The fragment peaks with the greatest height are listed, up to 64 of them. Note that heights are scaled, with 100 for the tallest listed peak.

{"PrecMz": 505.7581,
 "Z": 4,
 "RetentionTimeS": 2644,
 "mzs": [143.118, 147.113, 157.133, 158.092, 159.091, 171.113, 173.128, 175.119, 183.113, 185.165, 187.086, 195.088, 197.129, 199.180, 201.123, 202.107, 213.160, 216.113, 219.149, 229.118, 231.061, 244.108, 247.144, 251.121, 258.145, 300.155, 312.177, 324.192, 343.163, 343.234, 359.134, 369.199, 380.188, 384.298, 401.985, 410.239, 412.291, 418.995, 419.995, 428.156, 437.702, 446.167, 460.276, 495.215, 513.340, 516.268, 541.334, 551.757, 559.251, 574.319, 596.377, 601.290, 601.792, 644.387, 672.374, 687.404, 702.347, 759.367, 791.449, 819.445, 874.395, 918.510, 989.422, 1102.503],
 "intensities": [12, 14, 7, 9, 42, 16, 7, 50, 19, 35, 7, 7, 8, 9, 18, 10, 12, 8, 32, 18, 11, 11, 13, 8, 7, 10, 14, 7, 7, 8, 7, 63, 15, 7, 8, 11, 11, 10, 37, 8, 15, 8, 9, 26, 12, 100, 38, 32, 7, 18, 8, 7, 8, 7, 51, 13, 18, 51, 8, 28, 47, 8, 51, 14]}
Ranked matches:
* KLGLEMFVLDDGWFGHR, 50%
* KLGIEMFVLDDGWFGHR, 50%
Mass alone cannot separate the I and L versions.
Measured neutral mass: 2019.003 Da
Peak labels, assuming the first: 143.118 -> internal LG-CO; 158.092 -> y1-NH3; 159.091 -> W immonium; 171.113 -> internal LG; 175.119 -> y1; 185.165 -> internal VL-CO; 195.088 -> internal GH; 201.123 -> internal LD-CO; 213.160 -> internal VL; 216.113 -> internal GW-CO; 219.149 -> internal FV-CO; 229.118 -> internal LD; 231.061 -> internal DD; 244.108 -> internal GW; 247.144 -> internal FV; 300.155 -> internal GLE; 312.177 -> y2; 343.163 -> y5-NH3^2+; 359.134 -> internal DGW; 369.199 -> y3; 380.188 -> y6^2+; 384.298 -> a4; 412.291 -> b4; 437.702 -> y7^2+; 495.215 -> y8^2+; 513.340 -> a5; 516.268 -> y4; 541.334 -> b5; 551.757 -> y9^2+; 601.290 -> y10^2+; 601.792 -> y10^2+ isotope; 672.374 -> b6; 702.347 -> y5; 759.367 -> y6; 791.449 -> a7; 819.445 -> b7; 874.395 -> y7; 918.510 -> b8; 989.422 -> y8; 1102.503 -> y9

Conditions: Protease for the digest: trypsin. Spectra were recorded on Q Exactive using HCD fragmentation.